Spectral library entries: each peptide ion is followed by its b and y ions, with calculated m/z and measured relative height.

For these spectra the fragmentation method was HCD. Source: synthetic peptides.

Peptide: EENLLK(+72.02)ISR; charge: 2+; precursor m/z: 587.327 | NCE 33
- 175.119/290 "y1"
- 259.092/126 "b2"
- 262.151/290 "y2"
- 344.721/29 "y5++"
- 373.135/137 "b3"
- 375.235/400 "y3"
- 486.219/53 "b4"
- 575.351/904 "y4"
- 688.435/999 "y5"
- 801.519/279 "y6"
- 915.562/493 "y7"
- 1044.605/19 "y8"

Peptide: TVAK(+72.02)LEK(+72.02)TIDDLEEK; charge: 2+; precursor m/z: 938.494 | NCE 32
- 147.113/147 "y1"
- 201.123/799 "b2"
- 272.160/999 "b3"
- 276.155/252 "y2"
- 405.198/173 "y3"
- 431.214/41 "y7++"
- 472.277/394 "b4"
- 481.737/1 "y8++"
- 518.282/282 "y4"
- 581.796/16 "y9++"
- 585.361/105 "b5"
- 633.309/382 "y5"
- 646.317/9 "y10++"
- 702.859/27 "y11++"
- 714.403/91 "b6"
- 736.398/2 "b12++"
- 748.336/372 "y6"
- 802.917/32 "y12++"
- 838.435/18 "y13++"
- 861.420/258 "y7"
- 914.519/29 "b7"
- 962.468/545 "y8"
- 1015.567/18 "b8"
- 1128.651/2 "b9"
- 1162.584/423 "y9"
- 1243.678/8 "b10"
- 1291.626/578 "y10"
- 1358.705/6 "b11"
- 1404.710/490 "y11"
- 1471.789/8 "b12"
- 1604.827/64 "y12"
- 1675.864/88 "y13"
- 1774.932/2 "y14"

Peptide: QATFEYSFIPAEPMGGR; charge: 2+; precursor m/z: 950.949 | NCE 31
- 175.119/479 "y1"
- 200.103/194 "b2"
- 289.162/22 "y3"
- 301.151/110 "b3"
- 464.239/35 "y9++"
- 517.255/374 "y5"
- 577.262/33 "b5"
- 646.298/153 "y6"
- 727.343/9 "y13++"
- 740.325/30 "b6"
- 814.388/999 "y8"
- 827.357/61 "b7"
- 851.401/14 "y15++"
- 927.472/195 "y9"
- 974.425/14 "b8"
- 1074.540/107 "y10"
- 1087.510/9 "b9"
- 1161.572/194 "y11"
- 1184.562/8 "b10"
- 1255.599/45 "b11"
- 1324.635/161 "y12"
- 1384.642/27 "b12"
- 1600.746/15 "y14"

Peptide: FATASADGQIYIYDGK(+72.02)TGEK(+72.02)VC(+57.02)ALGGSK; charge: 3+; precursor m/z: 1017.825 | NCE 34
- 147.113/841 "y1"
- 320.160/311 "b3"
- 348.188/999 "y4"
- 461.272/893 "y5"
- 532.309/319 "y6"

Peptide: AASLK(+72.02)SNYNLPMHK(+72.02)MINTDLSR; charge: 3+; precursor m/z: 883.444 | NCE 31
- 143.081/338 "b2"
- 175.119/206 "y1"
- 230.114/635 "b3"
- 262.151/64 "y2"
- 272.160/109 "b5++"
- 343.198/181 "b4"
- 375.235/324 "y3"
- 454.230/9 "b8++"
- 475.242/16 "y8++"
- 490.262/63 "y4"
- 543.314/112 "b5"
- 567.793/11 "b10++"
- 575.300/6 "y9++"
- 591.310/120 "y5"
- 616.320/24 "b11++"
- 630.346/33 "b6"
- 643.830/211 "y10++"
- 705.353/197 "y6"
- 709.350/107 "y11++"
- 750.369/32 "b13++"
- 757.876/502 "y12++"
- 814.418/306 "y13++"
- 818.437/202 "y7"
- 850.427/5 "b14++"
- 871.440/245 "y14++"
- 949.477/295 "y8"
- 952.971/167 "y15++"
- 1009.993/310 "y16++"
- 1021.495/17 "b9"
- 1029.511/22 "b17++"
- 1053.509/999 "y17++"
- 1134.579/29 "b10"
- 1137.548/41 "b19++"
- 1149.593/262 "y9"
- 1153.567/464 "y18++"
- 1194.090/29 "b20++"
- 1210.109/72 "y19++"
- 1231.632/4 "b11"
- 1253.625/88 "y20++"
- 1286.652/171 "y10"
- 1417.693/74 "y11"
- 1499.731/10 "b13"
- 1514.745/458 "y12"
- 1627.829/25 "y13"
- 1741.872/6 "y14"
- 1904.936/4 "y15"

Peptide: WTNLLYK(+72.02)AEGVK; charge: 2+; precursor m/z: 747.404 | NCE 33
- 147.113/193 "y1"
- 246.181/43 "y2"
- 288.134/235 "b2"
- 303.203/195 "y3"
- 402.177/253 "b3"
- 432.245/204 "y4"
- 490.277/49 "y8++"
- 503.282/439 "y5"
- 515.261/101 "b4"
- 703.398/417 "y6"
- 791.409/32 "b6"
- 866.462/999 "y7"
- 979.546/812 "y8"
- 1092.630/238 "y9"
- 1206.673/557 "y10"
- 1307.721/325 "y11"

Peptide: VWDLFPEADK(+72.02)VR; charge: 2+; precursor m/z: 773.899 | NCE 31
- 175.119/75 "y1"
- 286.155/132 "b2"
- 401.182/530 "b3"
- 443.735/73 "y7++"
- 474.303/65 "y3"
- 514.266/67 "b4"
- 517.269/22 "y8++"
- 589.330/26 "y4"
- 660.367/58 "y5"
- 661.334/25 "b5"
- 789.410/41 "y6"
- 886.463/999 "y7"
- 1033.531/225 "y8"
- 1146.615/95 "y9"
- 1261.642/176 "y10"
- 1447.722/9 "y11"

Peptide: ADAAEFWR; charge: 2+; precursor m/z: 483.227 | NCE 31
- 175.119/319 "y1"
- 187.071/999 "b2"
- 258.108/617 "b3"
- 329.146/56 "b4"
- 354.677/32 "y5++"
- 361.198/169 "y2"
- 390.195/8 "y6++"
- 458.188/24 "b5"
- 508.267/563 "y3"
- 637.309/998 "y4"
- 708.346/890 "y5"
- 779.383/845 "y6"
- 791.336/9 "b7"
- 894.410/211 "y7"

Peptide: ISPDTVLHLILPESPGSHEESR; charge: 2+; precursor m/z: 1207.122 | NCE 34
- 175.119/128 "y1"
- 201.123/36 "b2"
- 262.151/96 "y2"
- 391.194/37 "y3"
- 413.203/99 "b4"
- 514.251/47 "b5"
- 520.236/32 "y4"
- 613.319/126 "b6"
- 726.403/68 "b7"
- 835.462/107 "b16++"
- 844.424/30 "y15++"
- 863.462/364 "b8"
- 898.401/140 "y8"
- 976.546/331 "b9"
- 985.433/221 "y9"
- 1089.630/239 "b10"
- 1107.063/44 "y20++"
- 1114.476/49 "y10"
- 1150.579/34 "y21++"
- 1202.714/133 "b11"
- 1211.529/999 "y11"
- 1324.613/482 "y12"
- 1437.697/520 "y13"
- 1550.781/291 "y14"
- 1687.840/193 "y15"
- 1800.924/47 "y16"

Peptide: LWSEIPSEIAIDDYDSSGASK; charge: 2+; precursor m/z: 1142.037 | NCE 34
- 147.113/809 "y1"
- 300.171/999 "b2"
- 516.245/639 "b4"
- 536.267/616 "y6"
- 929.385/335 "y9"
- 1157.496/244 "y11"
- 1654.744/802 "y16"

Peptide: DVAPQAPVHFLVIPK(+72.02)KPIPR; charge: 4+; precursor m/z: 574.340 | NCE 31
- 175.119/123 "y1"
- 215.103/999 "b2"
- 241.658/24 "y4++"
- 272.172/112 "y2"
- 286.140/233 "b3"
- 303.196/7 "y7+++"
- 305.705/19 "y5++"
- 383.193/17 "b4"
- 385.256/16 "y3"
- 405.763/13 "y6++"
- 454.290/482 "y7++"
- 460.631/6 "y11+++"
- 482.309/591 "y4"
- 506.317/64 "y12+++"
- 510.832/61 "y8++"
- 539.340/9 "y13+++"
- 560.366/36 "y9++"
- 571.691/41 "y14+++"
- 582.288/9 "b6"
- 595.370/110 "y15+++"
- 610.404/135 "y5"
- 616.908/55 "y10++"
- 637.848/3 "b12++"
- 638.056/32 "y16+++"
- 670.407/244 "y17+++"
- 679.341/16 "b7"
- 690.442/57 "y11++"
- 694.086/70 "y18+++"
- 707.414/2 "b19+++"
- 758.972/52 "y12++"
- 778.409/12 "b8"
- 808.506/17 "y13++"
- 810.520/49 "y6"
- 857.032/204 "y14++"
- 892.551/143 "y15++"
- 907.572/684 "y7"
- 915.468/2 "b9"
- 956.580/59 "y16++"
- 1005.107/3 "y17++"
- 1020.656/127 "y8"
- 1060.617/82 "b19++"
- 1119.725/95 "y9"
- 1232.809/43 "y10"
- 1379.877/26 "y11"

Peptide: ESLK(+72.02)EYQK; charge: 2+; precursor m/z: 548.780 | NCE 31
- 147.113/920 "y1"
- 217.082/999 "b2"
- 275.171/203 "y2"
- 330.166/341 "b3"
- 384.200/139 "y5++"
- 438.235/406 "y3"
- 440.742/140 "y6++"
- 475.727/97 "b7++"
- 530.282/51 "b4"
- 567.277/815 "y4"
- 659.325/16 "b5"
- 767.393/819 "y5"
- 880.477/173 "y6"
- 950.447/27 "b7"
- 967.509/85 "y7"

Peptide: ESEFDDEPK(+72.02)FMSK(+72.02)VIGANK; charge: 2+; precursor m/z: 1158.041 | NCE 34
- 147.113/198 "y1"
- 217.082/164 "b2"
- 261.156/310 "y2"
- 332.193/138 "y3"
- 346.124/126 "b3"
- 389.214/999 "y4"
- 502.298/524 "y5"
- 601.367/244 "y6"
- 723.247/90 "b6"
- 732.400/132 "y12++"
- 801.483/138 "y7"
- 888.515/375 "y8"
- 1019.555/295 "y9"
- 1166.624/403 "y10"
- 1366.740/103 "y11"
- 1463.793/595 "y12"

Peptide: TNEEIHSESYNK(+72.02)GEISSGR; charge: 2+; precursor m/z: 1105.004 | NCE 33
- 175.119/233 "y1"
- 216.098/358 "b2"
- 345.140/371 "b3"
- 406.204/361 "y4"
- 474.183/514 "b4"
- 519.289/303 "y5"
- 587.267/166 "b5"
- 705.353/287 "y7"
- 724.326/240 "b6"
- 811.874/258 "y14++"
- 905.469/166 "y8"
- 1019.512/418 "y9"
- 1269.607/644 "y11"
- 1398.650/229 "y12"
- 1485.682/999 "y13"
- 1622.740/843 "y14"